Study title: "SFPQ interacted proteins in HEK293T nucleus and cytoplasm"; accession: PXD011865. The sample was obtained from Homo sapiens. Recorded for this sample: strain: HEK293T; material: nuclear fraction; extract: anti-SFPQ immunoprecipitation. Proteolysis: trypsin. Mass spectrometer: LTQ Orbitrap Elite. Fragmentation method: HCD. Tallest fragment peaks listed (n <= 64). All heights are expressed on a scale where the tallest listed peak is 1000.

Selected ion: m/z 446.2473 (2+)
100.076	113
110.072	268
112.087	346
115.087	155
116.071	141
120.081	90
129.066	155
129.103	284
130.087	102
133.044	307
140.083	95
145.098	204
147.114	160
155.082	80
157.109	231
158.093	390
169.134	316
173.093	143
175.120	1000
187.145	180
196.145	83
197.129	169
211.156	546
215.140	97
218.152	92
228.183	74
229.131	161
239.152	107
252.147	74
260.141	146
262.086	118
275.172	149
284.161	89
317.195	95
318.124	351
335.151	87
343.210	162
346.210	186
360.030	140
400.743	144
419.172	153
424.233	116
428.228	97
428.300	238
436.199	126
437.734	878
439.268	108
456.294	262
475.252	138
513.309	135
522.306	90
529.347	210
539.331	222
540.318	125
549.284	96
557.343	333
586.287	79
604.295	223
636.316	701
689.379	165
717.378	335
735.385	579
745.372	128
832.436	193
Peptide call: RVTISC(cam)R [0.90]
Modifications: carbamidomethylation on C6; Molecular formula: C35H66N14O11S; Calculated monoisotopic mass: 890.4756 Da; Precursor mass error: +5.0 ppm; Cleavages seen: 4 of 6; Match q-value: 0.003; Peptide ends: one end was not made by the enzyme
Peak identities: y(1) at 175.120; y(2) at 335.151; y(5) at 636.316; y(6) at 735.385; b(5) at 557.343; b(6) at 717.378; y(1)-H2O at 157.109; y(1)-NH3 at 158.093; y(2)-NH3 at 318.124; b(2)-NH3 at 239.152; b(5)-H2O at 539.331; b(5)-NH3 at 540.318; a(2) at 228.183; a(5) at 529.347; a(6) at 689.379; prec-NH3++ at 437.734; imm. R-NH3 at 112.087; imm. C(cam) at 133.044